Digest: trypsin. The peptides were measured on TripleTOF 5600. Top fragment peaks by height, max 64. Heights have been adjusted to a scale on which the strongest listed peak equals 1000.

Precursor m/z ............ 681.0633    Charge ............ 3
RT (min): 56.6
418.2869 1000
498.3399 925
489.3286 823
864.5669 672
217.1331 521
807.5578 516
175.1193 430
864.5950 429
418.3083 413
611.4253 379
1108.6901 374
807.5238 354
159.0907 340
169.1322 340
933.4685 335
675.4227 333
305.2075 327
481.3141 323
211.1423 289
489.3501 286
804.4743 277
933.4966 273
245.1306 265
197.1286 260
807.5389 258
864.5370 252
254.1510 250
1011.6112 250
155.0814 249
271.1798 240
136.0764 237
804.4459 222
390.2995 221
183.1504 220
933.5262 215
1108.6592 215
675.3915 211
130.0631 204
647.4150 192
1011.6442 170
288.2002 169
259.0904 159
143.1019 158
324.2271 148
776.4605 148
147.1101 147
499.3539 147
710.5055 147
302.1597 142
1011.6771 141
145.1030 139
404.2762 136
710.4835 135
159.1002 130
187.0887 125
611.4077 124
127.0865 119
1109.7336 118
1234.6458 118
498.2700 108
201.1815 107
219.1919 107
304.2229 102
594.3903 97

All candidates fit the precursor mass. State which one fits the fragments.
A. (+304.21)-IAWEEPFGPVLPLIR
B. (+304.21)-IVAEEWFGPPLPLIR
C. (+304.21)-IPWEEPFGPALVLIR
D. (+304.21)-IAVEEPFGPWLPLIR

(+304.21)-IAWEEPFGPVLPLIR, candidate A. Count the b and y ions that match: 15 for A, 4 for B, 2 for C and 5 for D.

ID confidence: 0.99
Peaks accounted for: {"y1 +R": 175.12, "y2 +I": 288.20, "y4 +PL": 498.34, "y5 +L": 611.43, "y6 +V": 710.48, "y7 +P": 807.54, "y7(2+)": 404.28, "y8 +G": 864.57, "y9 +F": 1011.64, "y10 +P": 1108.69, "b2 +(+304.21)-IA": 489.33, "b3 +W": 675.42, "b4 +E": 804.45, "b5 +E": 933.50, "b8 +PFG": 1234.65, "y2-NH3": 271.18, "y4-NH3": 481.31, "y5-NH3": 594.39, "a1": 390.30, "a3": 647.42, "a4": 776.46, "parent-NH3(3+)": 675.39, "int(GP-CO)": 127.09, "int(GP)": 155.08, "int(PV-CO)": 169.13, "int(LP-CO)": 183.15, "int(PV)": 197.13, "int(LP)": 211.14, "int(PF-CO)": 217.13, "int(PF)": 245.13, "int(GPV)": 254.15, "int(EE)": 259.09, "int(LPL)": 324.23, "int(PFGPV)": 498.27, "imm. W": 159.09}